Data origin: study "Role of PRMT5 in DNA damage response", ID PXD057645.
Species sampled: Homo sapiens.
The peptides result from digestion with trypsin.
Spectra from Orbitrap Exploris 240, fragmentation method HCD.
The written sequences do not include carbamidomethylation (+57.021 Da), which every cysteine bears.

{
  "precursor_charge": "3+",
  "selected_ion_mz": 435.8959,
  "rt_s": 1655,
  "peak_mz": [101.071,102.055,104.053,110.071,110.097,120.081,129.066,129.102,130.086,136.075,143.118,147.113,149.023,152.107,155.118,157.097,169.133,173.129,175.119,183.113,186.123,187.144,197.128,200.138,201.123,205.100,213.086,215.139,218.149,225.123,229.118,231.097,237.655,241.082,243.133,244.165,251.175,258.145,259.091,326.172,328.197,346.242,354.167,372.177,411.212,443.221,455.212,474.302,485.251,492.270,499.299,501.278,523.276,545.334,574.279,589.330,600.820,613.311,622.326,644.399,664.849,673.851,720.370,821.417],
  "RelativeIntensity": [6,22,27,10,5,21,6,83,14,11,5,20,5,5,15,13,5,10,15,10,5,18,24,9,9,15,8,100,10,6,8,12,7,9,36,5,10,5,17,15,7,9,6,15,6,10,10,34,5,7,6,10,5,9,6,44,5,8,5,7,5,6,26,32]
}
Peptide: LEELTMDGAKAK
Confidence: 99%
Mods: none
Elemental formula: C55H96N14O20S
Precursor error: +1.0 ppm
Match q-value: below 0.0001
Protein match: Nucleolar protein 56 (NOP56, O00567)
Organism: Homo sapiens
Observed mass: 1304.666 Da
Stretches of unproven order: L1-E2, G8-A9
Marked peaks: 147.113: y1+; 218.149: y2+; 346.242: y3+; 474.302: y5+; 237.655: y5++; 589.330: y6+; 720.370: y7+; 821.417: y8+; 411.212: y8++; 243.133: b2+; 372.177: b3+; 129.102: y1-H2O+; 130.086: y1-NH3+; 200.138: y2-H2O+; 201.123: y2-NH3+; 225.123: b2-H2O+; 354.167: b3-H2O+; 215.139: a2+; 101.071: internal-GA-CO; 129.066: internal-GA; 231.097: internal-EE-CO; 241.082: internal-EE-H2O; 259.091: internal-EE; 328.197: internal-GAKA; 102.055: imm E; 104.053: imm M